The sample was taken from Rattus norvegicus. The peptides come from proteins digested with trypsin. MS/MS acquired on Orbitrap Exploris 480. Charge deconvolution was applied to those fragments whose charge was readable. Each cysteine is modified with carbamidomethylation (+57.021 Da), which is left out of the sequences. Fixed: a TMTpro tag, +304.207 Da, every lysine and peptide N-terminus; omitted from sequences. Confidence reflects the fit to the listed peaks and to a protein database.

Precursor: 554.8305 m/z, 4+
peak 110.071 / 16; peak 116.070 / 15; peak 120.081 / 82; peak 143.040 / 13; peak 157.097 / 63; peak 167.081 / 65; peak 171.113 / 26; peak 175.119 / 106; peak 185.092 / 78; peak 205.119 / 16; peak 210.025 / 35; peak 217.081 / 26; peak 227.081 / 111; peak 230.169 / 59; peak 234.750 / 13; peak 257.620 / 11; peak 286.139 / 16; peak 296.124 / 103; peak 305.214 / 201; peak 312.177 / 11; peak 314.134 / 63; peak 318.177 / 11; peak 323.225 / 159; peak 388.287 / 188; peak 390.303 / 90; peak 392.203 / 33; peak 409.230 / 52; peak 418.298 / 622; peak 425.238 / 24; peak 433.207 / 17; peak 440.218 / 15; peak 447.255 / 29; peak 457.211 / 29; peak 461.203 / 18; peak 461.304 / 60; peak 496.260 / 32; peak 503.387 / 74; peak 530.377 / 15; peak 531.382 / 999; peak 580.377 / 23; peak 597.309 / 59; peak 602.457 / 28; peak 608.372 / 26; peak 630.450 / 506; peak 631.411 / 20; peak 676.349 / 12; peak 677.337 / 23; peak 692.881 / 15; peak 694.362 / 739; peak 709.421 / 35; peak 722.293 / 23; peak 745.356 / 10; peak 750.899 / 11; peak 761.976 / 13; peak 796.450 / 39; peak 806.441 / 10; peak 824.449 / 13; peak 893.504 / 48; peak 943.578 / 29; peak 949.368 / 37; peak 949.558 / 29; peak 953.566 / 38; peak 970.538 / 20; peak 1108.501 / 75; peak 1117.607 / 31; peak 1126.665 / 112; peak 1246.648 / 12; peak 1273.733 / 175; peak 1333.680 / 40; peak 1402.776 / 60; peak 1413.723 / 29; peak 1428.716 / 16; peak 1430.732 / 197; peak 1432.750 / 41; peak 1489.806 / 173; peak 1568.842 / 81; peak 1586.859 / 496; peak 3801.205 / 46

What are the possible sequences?
LIVPSEFKPTSPHR
Reliability: 99%
Other contenders: none

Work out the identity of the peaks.
110.071 is Imm-H; 120.081 is Imm-F; 157.097 is int PS-CO; 167.081 is int PS-H2O; 175.119 is y1+; 185.092 is int PS; 205.119 is y3++; 217.081 is int SE; 286.139 is int PTS; 296.124 is int PSE-H2O; 305.214 is whole tag; 312.177 is y2+; 314.134 is int PSE; 390.303 is a1+; 392.203 is y3-NH3+; 409.230 is y3+; 418.298 is b1+; 461.203 is int PSEF; 496.260 is y4+; 503.387 is a2+; 531.382 is b2+; 580.377 is int FK; 597.309 is y5+; 602.457 is a3+; 630.450 is b3+; 631.411 is int KPT; 676.349 is y6-H2O+; 677.337 is y6-NH3+; 692.881 is y9-H2O++; 694.362 is y6+; 709.421 is int EFK; 761.976 is b8++; 796.450 is int SEFK; 893.504 is int PSEFK; 943.578 is b6+; 1126.665 is y7+; 1273.733 is y8+; 1402.776 is y9+; 1489.806 is y10+; 1568.842 is y11-H2O+; 1586.859 is y11+

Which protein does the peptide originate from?
Electrogenic sodium bicarbonate cotransporter 1 (Slc4a4, Q9JI66), residues 753 to 766.